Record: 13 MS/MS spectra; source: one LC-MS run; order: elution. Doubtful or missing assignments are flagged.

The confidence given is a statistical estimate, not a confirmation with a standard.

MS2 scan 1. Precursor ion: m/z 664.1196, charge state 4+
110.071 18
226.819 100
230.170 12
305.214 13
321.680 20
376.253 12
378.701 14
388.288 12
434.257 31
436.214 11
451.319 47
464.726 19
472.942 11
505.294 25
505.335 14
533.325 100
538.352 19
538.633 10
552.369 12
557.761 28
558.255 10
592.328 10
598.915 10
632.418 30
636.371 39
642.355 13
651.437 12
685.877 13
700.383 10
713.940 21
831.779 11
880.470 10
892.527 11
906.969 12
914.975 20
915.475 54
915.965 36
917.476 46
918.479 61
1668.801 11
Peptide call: [TMTpro]-AEHNDGADIDDLK[TMTpro]VTK[TMTpro] [99%]
Elemental formula: C96[13C]21H192N24[15N]6O38
Monoisotopic mass: 2652.4540 Da
Peak annotations: 451.319 y1 | 552.369 y2 | 651.437 y3 | 598.915 y5²⁺ | 713.940 y7²⁺ | 376.253 b1 | 505.294 b2 | 642.355 b3 | 321.680 b3²⁺ | 378.701 b4²⁺ | 436.214 b5²⁺ | 464.726 b6²⁺ | 557.761 b8²⁺ | 110.071 Imm-H | 305.214 tag ion

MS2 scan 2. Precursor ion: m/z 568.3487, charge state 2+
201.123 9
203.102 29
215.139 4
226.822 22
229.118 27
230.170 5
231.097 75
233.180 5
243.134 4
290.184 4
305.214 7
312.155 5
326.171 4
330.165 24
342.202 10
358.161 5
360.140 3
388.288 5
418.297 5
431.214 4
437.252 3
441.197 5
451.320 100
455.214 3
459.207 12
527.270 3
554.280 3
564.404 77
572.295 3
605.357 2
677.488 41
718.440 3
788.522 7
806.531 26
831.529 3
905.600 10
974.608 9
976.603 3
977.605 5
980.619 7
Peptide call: TEVELLK[TMTpro] [99%]
Elemental formula: C45[13C]7H91N9[15N]2O16
Monoisotopic mass: 1134.6821 Da
Peak annotations: 451.320 y1 | 564.404 y2 | 677.488 y3 | 806.531 y4 | 905.600 y5 | 231.097 b2 | 330.165 b3 | 459.207 b4 | 572.295 b5 | 788.522 y4-H2O | 312.155 b3-H2O | 441.197 b4-H2O | 554.280 b5-H2O | 203.102 a2 | 431.214 a4 | 201.123 int. EV-CO | 215.139 int. EL-CO | 229.118 int. EV | 243.134 int. EL | 342.202 int. VEL | 358.161 int. EVE | 305.214 tag ion

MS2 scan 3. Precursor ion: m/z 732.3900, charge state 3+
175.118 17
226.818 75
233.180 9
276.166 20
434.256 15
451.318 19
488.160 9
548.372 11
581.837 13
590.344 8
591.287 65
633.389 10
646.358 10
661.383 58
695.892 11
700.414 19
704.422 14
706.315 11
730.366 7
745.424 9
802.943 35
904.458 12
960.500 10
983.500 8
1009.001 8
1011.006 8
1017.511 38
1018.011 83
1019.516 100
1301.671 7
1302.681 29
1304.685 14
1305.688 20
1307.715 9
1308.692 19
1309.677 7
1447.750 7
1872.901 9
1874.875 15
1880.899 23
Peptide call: [TMTpro]-D[Dehydrated]QAEK[TMTpro]EVVDWETR [55%] or [TMTpro]-DQAE[Dehydrated]K[TMTpro]EVVDWETR [30%]
The peaks do not settle the modification site.
Peak annotations for the leading candidate: 175.118 y1 | 276.166 y2 | 591.287 y4 | 706.315 y5 | 730.366 b4 | 581.837 b5²⁺ | 646.358 b6²⁺ | 695.892 b7²⁺ | 745.424 b8²⁺ | 802.943 b9²⁺ | 960.500 b11²⁺ | 633.389 int. AEK[TMTpro]

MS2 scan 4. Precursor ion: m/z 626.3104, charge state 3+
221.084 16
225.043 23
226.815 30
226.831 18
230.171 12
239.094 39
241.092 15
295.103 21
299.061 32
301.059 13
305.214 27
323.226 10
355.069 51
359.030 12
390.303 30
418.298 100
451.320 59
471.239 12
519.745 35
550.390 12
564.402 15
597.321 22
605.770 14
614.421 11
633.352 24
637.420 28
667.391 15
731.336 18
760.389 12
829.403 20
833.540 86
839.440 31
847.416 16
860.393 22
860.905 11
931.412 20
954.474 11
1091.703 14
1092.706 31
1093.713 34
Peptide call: [TMTpro]-DRSEMN[Deamidated]GDVVFFR [45%]
Peak annotations: 667.391 y5 | 839.440 y7 | 954.474 y8 | 519.745 b6²⁺ | 605.770 b8²⁺ | 305.214 tag ion

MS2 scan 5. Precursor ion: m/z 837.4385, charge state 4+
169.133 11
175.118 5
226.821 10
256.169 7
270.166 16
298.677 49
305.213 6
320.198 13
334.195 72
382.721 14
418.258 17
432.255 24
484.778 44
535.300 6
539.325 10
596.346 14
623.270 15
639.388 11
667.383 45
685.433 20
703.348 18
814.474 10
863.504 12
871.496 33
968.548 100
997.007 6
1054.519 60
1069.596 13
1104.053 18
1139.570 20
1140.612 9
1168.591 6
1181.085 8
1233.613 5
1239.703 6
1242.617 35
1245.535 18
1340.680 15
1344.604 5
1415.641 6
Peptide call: [TMTpro]-PHGAPVPENFRLEEDDVATPGEGQVLLR [99%]
Elemental formula: C141[13C]7H233N39[15N]2O47
Monoisotopic mass: 3345.7278 Da
Peak annotations: 175.118 y1 | 685.433 y6 | 814.474 y7 | 871.496 y8 | 968.548 y9 | 484.778 y9²⁺ | 1069.596 y10 | 535.300 y10²⁺ | 1239.703 y12 | 1242.617 y22²⁺ | 1340.680 y24²⁺ | 539.325 b2 | 270.166 b2²⁺ | 596.346 b3 | 298.677 b3²⁺ | 667.383 b4 | 334.195 b4²⁺ | 382.721 b5²⁺ | 863.504 b6 | 432.255 b6²⁺ | 997.007 b15²⁺ | 1054.519 b16²⁺ | 703.348 b16³⁺ | 1104.053 b17²⁺ | 1139.570 b18²⁺ | 1233.613 y22-H2O²⁺ | 1181.085 b19-H2O²⁺ | 639.388 a4 | 305.213 tag ion

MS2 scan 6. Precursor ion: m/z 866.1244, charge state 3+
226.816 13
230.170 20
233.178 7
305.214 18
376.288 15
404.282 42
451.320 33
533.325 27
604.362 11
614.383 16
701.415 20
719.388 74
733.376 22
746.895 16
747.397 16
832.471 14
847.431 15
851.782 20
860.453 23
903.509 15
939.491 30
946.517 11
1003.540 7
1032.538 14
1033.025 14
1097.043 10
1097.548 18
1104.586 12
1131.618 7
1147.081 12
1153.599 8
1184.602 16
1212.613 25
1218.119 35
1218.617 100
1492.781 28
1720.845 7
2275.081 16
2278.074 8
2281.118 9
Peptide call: [TMTpro]-VEADLNGTPIEVETTSYK[TMTpro], carrying a sodium ion in place of a proton (+21.982 Da) at an undetermined site [90%]
Peak annotations: 451.320 y1 | 614.383 y2 | 701.415 y3 | 903.509 y5 | 1131.618 y7 | 1492.781 y10 | 746.895 y10²⁺ | 939.491 y14²⁺ | 1097.043 y17²⁺ | 404.282 b1 | 533.325 b2 | 604.362 b3 | 719.388 b4 | 832.471 b5 | 946.517 b6 | 1003.540 b7 | 1104.586 b8 | 1184.602 b9-NH3 | 376.288 a1 | 860.453 precursor-NH3³⁺ | 305.214 tag ion | 747.397 y10²⁺ 13C | 1097.548 y17²⁺ 13C

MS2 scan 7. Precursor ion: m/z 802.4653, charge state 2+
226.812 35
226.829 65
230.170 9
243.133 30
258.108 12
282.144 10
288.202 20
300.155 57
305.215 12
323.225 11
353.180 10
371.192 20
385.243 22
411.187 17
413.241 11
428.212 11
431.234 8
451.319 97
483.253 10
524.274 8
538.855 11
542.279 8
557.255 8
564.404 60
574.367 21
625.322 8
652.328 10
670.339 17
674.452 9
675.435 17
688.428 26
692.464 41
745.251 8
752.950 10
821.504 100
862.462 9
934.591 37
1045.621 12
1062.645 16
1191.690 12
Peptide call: LEGLEQIEQLK[TMTpro] [99%]
Elemental formula: C65[13C]7H123N15[15N]2O23
Monoisotopic mass: 1602.9153 Da
Peak annotations: 451.319 y1 | 564.404 y2 | 692.464 y3 | 821.504 y4 | 934.591 y5 | 1062.645 y6 | 1191.690 y7 | 243.133 b2 | 300.155 b3 | 413.241 b4 | 542.279 b5 | 670.339 b6 | 674.452 y3-H2O | 675.435 y3-NH3 | 1045.621 y6-NH3 | 282.144 b3-H2O | 524.274 b5-H2O | 652.328 b6-H2O | 385.243 a4 | 258.108 int. EQ | 353.180 int. LEQ-H2O | 371.192 int. LEQ | 428.212 int. GLEQ | 305.215 tag ion

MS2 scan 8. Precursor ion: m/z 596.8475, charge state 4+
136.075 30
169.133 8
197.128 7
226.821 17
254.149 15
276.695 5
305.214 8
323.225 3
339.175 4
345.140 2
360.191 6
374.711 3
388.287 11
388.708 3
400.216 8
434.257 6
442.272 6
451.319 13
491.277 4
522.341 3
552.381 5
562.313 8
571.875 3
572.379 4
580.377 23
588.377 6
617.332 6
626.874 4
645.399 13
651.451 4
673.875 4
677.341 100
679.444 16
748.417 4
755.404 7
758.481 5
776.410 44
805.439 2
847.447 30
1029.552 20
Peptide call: K[TMTpro]FVPVYITENMIGHK[TMTpro] [85%] or [TMTpro]-KFVPVYITENMIGHK[TMTpro] [15%]
The peaks do not settle the modification site.
Elemental formula: C99[13C]14H180N22[15N]4O27S
Monoisotopic mass: 2383.3583 Da
Peak annotations for the leading candidate: 451.319 y1 | 588.377 y2 | 645.399 y3 | 758.481 y4 | 617.332 y8²⁺ | 673.875 y9²⁺ | 755.404 y10²⁺ | 580.377 b2 | 679.444 b3 | 805.439 b11-NH3²⁺ | 552.381 a2 | 651.451 a3 | 345.140 int. TEN | 360.191 int. PVY | 136.075 Imm-Y | 305.214 tag ion

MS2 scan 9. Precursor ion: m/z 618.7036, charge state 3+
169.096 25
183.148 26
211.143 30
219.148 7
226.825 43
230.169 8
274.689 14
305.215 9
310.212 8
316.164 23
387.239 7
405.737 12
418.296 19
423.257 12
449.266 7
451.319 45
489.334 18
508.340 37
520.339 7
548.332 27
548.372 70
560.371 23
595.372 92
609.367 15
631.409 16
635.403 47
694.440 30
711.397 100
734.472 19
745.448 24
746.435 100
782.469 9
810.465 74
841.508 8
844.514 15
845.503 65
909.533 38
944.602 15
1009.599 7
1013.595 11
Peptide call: [TMTpro]-IAAAN[Deamidated]VPAFVSGK[TMTpro] [99%]
Elemental formula: C73[13C]14H142N16[15N]4O23
Monoisotopic mass: 1853.0908 Da
Peak annotations: 451.319 y1 | 508.340 y2 | 595.372 y3 | 694.440 y4 | 841.508 y5 | 1009.599 y7 | 418.296 b1 | 489.334 b2 | 560.371 b3 | 631.409 b4 | 746.435 b5 | 845.503 b6 | 1013.595 b8 | 169.096 int. PA | 316.164 int. PAF | 305.215 tag ion

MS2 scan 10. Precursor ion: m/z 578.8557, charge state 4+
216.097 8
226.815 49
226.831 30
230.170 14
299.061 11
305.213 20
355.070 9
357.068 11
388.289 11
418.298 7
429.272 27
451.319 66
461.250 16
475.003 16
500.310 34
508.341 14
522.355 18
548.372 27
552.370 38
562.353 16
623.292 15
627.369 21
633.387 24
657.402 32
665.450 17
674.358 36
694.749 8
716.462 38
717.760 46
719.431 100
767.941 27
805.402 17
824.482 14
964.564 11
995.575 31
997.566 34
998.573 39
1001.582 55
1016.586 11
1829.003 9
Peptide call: [TMTpro]-K[TMTpro]FDILTEGIITK[TMTpro] with a sodium ion in place of a proton (+21.982 Da); the site is not settled [40%]
Peak annotations: 451.319 y1 | 552.370 y2 | 665.450 y3 | 657.402 y9²⁺ | 500.310 b3²⁺ | 767.941 b8²⁺ | 824.482 b9²⁺ | 305.213 tag ion

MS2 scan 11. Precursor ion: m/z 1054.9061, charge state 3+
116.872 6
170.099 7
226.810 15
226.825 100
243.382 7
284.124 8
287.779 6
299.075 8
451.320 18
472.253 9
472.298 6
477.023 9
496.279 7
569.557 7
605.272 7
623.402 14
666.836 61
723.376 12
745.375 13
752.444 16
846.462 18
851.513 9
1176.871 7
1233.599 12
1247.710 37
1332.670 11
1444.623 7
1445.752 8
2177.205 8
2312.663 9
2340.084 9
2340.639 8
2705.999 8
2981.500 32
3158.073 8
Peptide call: [TMTpro]-INQGESGENVLVEEIPADLVETAK[TMTpro] [90%]
Elemental formula: C125[13C]14H230N30[15N]4O48
Monoisotopic mass: 3161.6953 Da
Peak annotations: 451.320 y1 | 623.402 y3 | 752.444 y4 | 851.513 y5 | 1247.710 y9 | 846.462 b5 | 1233.599 b9 | 1332.670 b10 | 1445.752 b11 | 284.124 int. PAD | 496.279 int. PADLV

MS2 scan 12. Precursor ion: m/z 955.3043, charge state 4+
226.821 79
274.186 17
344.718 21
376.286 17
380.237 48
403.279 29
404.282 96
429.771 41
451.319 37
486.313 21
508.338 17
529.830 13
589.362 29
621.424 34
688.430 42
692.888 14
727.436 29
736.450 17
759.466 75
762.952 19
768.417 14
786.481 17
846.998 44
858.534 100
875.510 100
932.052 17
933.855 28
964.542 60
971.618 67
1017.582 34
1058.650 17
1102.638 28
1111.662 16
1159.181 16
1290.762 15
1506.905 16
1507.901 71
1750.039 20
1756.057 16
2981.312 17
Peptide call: [TMTpro]-GNLVAVISN[Deamidated]GTAVLGLGNIGPAAGK[TMTpro]PVMEGK[TMTpro] [85%]
Elemental formula: C151[13C]21H292N38[15N]6O49S
Monoisotopic mass: 3817.1957 Da
Peak annotations: 451.319 y1 | 508.338 y2 | 768.417 y4 | 964.542 y6 | 727.436 y8²⁺ | 762.952 y9²⁺ | 846.998 y11²⁺ | 875.510 y12²⁺ | 932.052 y13²⁺ | 1017.582 y15²⁺ | 1102.638 y17²⁺ | 1159.181 y18²⁺ | 589.362 b3 | 688.430 b4 | 759.466 b5 | 858.534 b6 | 971.618 b7 | 1058.650 b8

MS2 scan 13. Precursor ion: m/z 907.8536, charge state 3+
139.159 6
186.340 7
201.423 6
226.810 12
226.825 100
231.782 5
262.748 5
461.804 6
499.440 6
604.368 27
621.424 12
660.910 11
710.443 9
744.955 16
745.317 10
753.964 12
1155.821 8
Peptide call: [TMTpro]-K[TMTpro]NAIGDIVSMFEAN[Deamidated]GLK[TMTpro] via the M+1 peak [80%]
Peak annotations: 621.424 y3 | 461.804 b3²⁺ | 604.368 b6²⁺ | 660.910 b7²⁺ | 710.443 b8²⁺ | 753.964 b9²⁺ | 744.955 b9-H2O²⁺

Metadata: Proteins were digested with trypsin. Run on Orbitrap Fusion Lumos.